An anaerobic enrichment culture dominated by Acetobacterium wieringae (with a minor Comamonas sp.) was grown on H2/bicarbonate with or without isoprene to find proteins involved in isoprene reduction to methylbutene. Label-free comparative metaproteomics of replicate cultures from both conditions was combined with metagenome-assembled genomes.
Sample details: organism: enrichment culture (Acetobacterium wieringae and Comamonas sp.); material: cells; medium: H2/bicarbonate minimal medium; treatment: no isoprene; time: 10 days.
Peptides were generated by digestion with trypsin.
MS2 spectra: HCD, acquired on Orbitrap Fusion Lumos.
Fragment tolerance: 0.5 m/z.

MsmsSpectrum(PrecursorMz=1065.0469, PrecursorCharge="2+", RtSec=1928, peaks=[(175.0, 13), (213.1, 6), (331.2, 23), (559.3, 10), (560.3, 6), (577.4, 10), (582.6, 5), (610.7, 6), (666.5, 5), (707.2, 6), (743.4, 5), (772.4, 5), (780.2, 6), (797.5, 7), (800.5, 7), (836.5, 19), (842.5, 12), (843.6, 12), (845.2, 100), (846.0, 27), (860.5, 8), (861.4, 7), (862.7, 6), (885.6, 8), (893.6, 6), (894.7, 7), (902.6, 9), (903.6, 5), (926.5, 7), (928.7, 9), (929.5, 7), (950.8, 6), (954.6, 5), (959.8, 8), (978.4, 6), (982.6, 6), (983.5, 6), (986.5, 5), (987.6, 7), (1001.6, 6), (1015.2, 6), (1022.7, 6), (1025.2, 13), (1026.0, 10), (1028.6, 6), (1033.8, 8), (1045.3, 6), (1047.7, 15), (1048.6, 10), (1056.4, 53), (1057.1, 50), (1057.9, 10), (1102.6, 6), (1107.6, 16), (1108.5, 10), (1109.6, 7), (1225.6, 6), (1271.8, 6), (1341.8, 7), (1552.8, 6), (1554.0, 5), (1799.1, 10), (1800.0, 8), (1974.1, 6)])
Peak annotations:
175.0  y1 +R
331.2  y2 +R
577.4  y4 +MD
860.5  y7 +APD
1102.6  y9 +IE
845.2  y14++
902.6  y15++ +D
213.1  b2 +LV
797.5  b7
928.7  b8 +M
1552.8  b14
1799.1  b16 +MD
559.3  y4-H2O
772.4  y6-NH3
843.6  y7-NH3
893.6  y15-H2O++
666.5  b6-NH3
842.5  y7-H2O or b15++
1056.4  parent-H2O++
929.5  b8 isotope
1554.0  b14 isotope
1800.0  b16 isotope
Leading candidate: LVLDKNNMVIEAPDMDRR
Probability correct: 0.99
Chemical formula: C89H153N27O29S2
Mass error: +1.1 ppm
Intensity explained: 47%
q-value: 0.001
Precursor neutral mass: 2128.079 Da
Residues the ladder does not order: L1-V2, K5-N7, I10-E11, A12-D14, M15-D16